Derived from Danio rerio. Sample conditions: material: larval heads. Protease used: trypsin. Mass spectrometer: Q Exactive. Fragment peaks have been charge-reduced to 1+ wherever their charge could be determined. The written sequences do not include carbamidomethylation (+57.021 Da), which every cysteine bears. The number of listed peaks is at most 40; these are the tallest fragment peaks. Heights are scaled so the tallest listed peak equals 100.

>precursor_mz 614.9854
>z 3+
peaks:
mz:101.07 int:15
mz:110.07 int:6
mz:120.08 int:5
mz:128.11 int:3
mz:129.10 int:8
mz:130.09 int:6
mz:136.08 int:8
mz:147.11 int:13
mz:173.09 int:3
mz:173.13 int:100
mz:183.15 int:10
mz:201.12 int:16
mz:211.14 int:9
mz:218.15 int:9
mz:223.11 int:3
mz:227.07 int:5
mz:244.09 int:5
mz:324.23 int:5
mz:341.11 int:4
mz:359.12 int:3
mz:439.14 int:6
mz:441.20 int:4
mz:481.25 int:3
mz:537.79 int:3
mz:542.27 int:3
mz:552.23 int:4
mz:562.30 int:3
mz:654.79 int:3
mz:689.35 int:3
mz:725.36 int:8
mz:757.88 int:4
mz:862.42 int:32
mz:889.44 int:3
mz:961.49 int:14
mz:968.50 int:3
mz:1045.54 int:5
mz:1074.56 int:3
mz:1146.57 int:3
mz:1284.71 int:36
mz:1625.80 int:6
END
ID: SLQDDPLLVHYMNVAK
ID confidence: 0.99
Competing matches: none
Modified residues: none | Bond coverage: 10 of 15 | From protein: Nebulin isoform X1 (neb, A0AC58GGB3) | Location: 1076-1091 | Species: Danio rerio | Observed mass: 1841.934 Da
Annotated peaks: 147.11 is y1, 218.15 is y2, 562.30 is y5, 725.36 is y6, 862.42 is y7, 961.49 is y8, 481.25 is y8 2+, 537.79 is y9 2+, 1284.71 is y11, 757.88 is y13 2+, 201.12 is b2, 1625.80 is b14, 129.10 is y1-H2O, 130.09 is y1-NH3, 173.13 is a2, 183.15 is internal PL-CO, 211.14 is internal PL, 244.09 is internal QD, 324.23 is internal PLL, 359.12 is internal QDD, 441.20 is internal DDPL, 101.07 is Imm-Q, 110.07 is Imm-H, 136.08 is Imm-Y